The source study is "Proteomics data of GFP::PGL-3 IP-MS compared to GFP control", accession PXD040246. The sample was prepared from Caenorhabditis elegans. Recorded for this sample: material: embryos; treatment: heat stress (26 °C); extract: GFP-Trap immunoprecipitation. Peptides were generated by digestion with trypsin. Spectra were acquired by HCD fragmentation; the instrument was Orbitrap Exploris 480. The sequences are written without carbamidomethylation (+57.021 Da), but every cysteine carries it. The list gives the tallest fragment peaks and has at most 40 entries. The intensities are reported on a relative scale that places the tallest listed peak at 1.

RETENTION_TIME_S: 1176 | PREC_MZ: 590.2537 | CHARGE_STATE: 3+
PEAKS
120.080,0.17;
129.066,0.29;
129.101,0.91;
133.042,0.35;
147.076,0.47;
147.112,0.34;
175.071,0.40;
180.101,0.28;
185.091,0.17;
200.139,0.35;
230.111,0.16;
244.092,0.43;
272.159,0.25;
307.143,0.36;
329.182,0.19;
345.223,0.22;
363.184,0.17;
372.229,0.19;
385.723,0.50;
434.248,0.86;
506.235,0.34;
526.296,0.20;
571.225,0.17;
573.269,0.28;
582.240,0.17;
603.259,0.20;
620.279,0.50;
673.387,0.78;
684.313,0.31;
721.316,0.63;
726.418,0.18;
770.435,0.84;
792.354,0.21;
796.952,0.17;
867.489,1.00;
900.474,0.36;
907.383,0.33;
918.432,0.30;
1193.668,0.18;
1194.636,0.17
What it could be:
* AGTTEEICDATNAQCK | firm, 99%
PTMs: only the fixed ones
Theoretical neutral mass: 1767.7404 Da
Explained intensity: 37%
Backbone bonds with an ion: 9 of 15
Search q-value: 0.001
Protein's organism: Caenorhabditis elegans
Measured neutral mass: 1767.739 Da
Interpreted peaks:
m/z 147.112: y1
m/z 307.143: y2
m/z 506.235: y4
m/z 620.279: y5
m/z 721.316: y6
m/z 792.354: y7
m/z 907.383: y8
m/z 129.066: b2
m/z 230.111: b3
m/z 129.101: y1-H2O
m/z 603.259: y5-NH3
m/z 582.240: y10-NH3^2+
m/z 571.225: b6-H2O
m/z 684.313: b7-H2O
m/z 133.042: immonium C(cam)